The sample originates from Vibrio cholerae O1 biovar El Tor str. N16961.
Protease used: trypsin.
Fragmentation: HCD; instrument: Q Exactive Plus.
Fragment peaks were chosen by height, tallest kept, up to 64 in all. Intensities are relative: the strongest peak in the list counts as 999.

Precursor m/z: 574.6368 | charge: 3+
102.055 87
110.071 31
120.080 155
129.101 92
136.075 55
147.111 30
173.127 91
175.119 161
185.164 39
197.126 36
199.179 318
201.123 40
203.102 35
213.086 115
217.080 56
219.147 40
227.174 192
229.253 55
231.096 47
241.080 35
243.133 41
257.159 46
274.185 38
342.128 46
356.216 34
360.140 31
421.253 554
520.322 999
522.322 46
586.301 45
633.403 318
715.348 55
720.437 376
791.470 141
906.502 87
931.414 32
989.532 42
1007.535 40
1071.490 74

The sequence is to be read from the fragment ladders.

The precursor at m/z 574.6368, charge 3+, has a neutral mass of 1720.889 Da.

Start at 19.018 (water plus a proton) and follow the y series from the C-terminus:
y1 175.119: +156.101 = R
y2 274.185: +99.066 = V
y3 421.253: +147.068 = F
y4 520.322: +99.069 = V
y5 633.403: +113.081 = L/I
y6 720.437: +87.034 = S
y7 791.470: +71.033 = A
y8 906.502: +115.032 = D
y9 1007.535: +101.033 = T
Last y ion to whole peptide (MH+): 714.36 = a gap, not read here

The b series is read from the N-terminus and starts from a proton (1.007):
b2 227.174: +226.167 = a mass that would fit L/I + L/I
b3 356.216: +129.042 = E
b5 586.301: +230.085 = tentatively E + T, order unknown
b6 715.348: +129.047 = E
b8 931.414: +216.066 = tentatively D + T, or E + S, order unknown

From these steps alone: <gap 226.167>E<gap 230.085>ETDASLVFVR. I and L are not distinguished.

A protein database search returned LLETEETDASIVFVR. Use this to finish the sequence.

226.167 = LL (calculated 226.168)
230.085 = TE (calculated 230.090)
Calculated mass 1720.888 Da; observed 1720.889 Da.

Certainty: 0.99
What each peak is: 175.12: y1 +R; 274.19: y2 +V; 421.25: y3 +F; 520.32: y4 +V; 633.40: y5 +I; 720.44: y6 +S; 791.47: y7 +A; 906.50: y8 +D; 1007.54: y9 +T; 227.17: b2 +LL; 356.22: b3 +E; 586.30: b5 +TE; 715.35: b6 +E; 931.41: b8 +TD; 257.16: y2-NH3; 989.53: y9-H2O; 1071.49: b10-H2O; 199.18: a2; 173.13: internal-SI-CO; 201.12: internal-SI; 203.10: internal-ET-CO; 213.09: internal-ET-H2O; 217.08: internal-TD; 231.10: internal-ET; 243.13: internal-LE; 342.13: internal-ETE-H2O; 360.14: internal-ETE; 102.06: immonium E; 120.08: immonium F